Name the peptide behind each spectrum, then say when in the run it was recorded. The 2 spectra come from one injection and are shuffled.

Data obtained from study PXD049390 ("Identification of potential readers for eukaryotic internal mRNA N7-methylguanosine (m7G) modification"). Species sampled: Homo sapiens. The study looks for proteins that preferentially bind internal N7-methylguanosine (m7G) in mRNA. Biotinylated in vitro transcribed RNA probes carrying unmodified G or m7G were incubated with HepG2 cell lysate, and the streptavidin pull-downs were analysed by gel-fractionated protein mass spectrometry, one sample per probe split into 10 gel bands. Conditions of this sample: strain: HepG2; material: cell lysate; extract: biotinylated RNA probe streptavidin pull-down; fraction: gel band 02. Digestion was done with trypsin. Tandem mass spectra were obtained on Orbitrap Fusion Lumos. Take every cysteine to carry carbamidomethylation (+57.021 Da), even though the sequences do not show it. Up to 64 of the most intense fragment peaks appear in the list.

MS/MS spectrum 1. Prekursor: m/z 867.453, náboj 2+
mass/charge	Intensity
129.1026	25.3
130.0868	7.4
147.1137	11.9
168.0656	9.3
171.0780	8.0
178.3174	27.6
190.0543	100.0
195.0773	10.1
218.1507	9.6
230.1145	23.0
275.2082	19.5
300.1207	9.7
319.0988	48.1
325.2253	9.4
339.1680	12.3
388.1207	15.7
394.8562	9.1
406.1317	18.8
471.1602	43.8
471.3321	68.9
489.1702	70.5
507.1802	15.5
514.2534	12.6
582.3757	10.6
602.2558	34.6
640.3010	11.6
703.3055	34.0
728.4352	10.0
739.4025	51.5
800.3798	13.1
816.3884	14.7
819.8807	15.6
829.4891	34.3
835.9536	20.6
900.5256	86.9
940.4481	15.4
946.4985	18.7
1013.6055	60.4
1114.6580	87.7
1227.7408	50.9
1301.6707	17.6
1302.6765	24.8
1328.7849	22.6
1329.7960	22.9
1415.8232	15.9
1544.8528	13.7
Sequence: [Acetyl]-M[Oxidation]ESTLTLATEQPVKK (firm)
Fragment assignments:
- 147.1137: y1
- 275.2082: y2
- 471.3321: y4
- 728.4352: y6
- 829.4891: y7
- 900.5256: y8
- 1013.6055: y9
- 1114.6580: y10
- 1227.7408: y11
- 1328.7849: y12
- 1415.8232: y13
- 1544.8528: y14
- 190.0543: b1
- 319.0988: b2
- 406.1317: b3
- 507.1802: b4
- 129.1026: y1-H2O
- 130.0868: y1-NH3
- 388.1207: b3-H2O
- 489.1702: b4-H2O
- 602.2558: b5-H2O
- 703.3055: b6-H2O
- 816.3884: b7-H2O
- 325.2253: int PVK
- 1329.7960: y12 13C
Elution time: 20.2 minutes

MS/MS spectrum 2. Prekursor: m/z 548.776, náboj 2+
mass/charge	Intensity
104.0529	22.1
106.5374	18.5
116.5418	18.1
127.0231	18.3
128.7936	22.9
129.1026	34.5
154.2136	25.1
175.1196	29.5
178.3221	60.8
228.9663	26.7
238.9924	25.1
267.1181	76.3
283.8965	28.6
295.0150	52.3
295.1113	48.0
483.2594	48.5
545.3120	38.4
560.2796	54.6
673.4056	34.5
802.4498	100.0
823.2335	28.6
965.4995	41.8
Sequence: MYEKEQLR (firm)
Fragment assignments:
- 175.1196: y1
- 545.3120: y4
- 673.4056: y5
- 802.4498: y6
- 965.4995: y7
- 483.2594: y7^2
- 295.1113: b2
- 267.1181: a2
- 104.0529: imm. M
Elution time: 13.9 minutes